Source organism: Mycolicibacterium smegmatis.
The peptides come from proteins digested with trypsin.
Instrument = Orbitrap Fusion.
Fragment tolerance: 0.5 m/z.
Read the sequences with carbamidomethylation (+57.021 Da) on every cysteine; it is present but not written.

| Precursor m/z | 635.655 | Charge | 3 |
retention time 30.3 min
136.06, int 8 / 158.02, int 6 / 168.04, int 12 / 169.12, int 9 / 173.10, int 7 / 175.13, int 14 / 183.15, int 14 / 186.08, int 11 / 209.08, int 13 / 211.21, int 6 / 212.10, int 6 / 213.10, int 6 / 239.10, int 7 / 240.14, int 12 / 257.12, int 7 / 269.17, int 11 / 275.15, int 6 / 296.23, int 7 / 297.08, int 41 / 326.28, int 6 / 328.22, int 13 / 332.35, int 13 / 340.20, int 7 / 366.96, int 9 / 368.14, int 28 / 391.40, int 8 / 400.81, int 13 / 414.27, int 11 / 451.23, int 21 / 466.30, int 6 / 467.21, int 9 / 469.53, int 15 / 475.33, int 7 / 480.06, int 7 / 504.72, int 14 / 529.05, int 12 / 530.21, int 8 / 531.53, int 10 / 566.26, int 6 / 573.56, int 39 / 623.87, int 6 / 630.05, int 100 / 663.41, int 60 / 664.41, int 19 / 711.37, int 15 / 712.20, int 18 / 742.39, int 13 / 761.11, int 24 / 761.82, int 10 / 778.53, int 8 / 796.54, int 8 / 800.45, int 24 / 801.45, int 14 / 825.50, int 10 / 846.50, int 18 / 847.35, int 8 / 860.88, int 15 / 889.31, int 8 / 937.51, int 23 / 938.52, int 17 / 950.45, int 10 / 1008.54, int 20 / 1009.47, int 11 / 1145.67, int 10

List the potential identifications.
QGAGAVYLHAHHPDIYR
Match confidence: 99%

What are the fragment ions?
136.06	Y immonium
168.04	b2-H2O
175.13	y1
186.08	b2
239.10	b3-H2O
240.14	b3-NH3
257.12	b3
296.23	b4-H2O
297.08	b4-NH3
332.35	y5++
368.14	b5-NH3
400.81	y6++
451.23	y3
466.30	b6-H2O
467.21	b6-NH3
504.72	y8++
531.53	y13+++
566.26	y4
573.56	y9++
663.41	y5
664.41	y5 M+1
711.37	y11++
742.39	b8-H2O
761.11	y12++
796.54	y13++
800.45	y6
801.45	y6 M+1
860.88	y15++
889.31	y16++
937.51	y7
938.52	y7 M+1
1008.54	y8
1009.47	y8 M+1
1145.67	y9

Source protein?
Ribonucleoside-diphosphate reductase subunit alpha 1 (nrdE1, P0CG99), residues 260 to 276.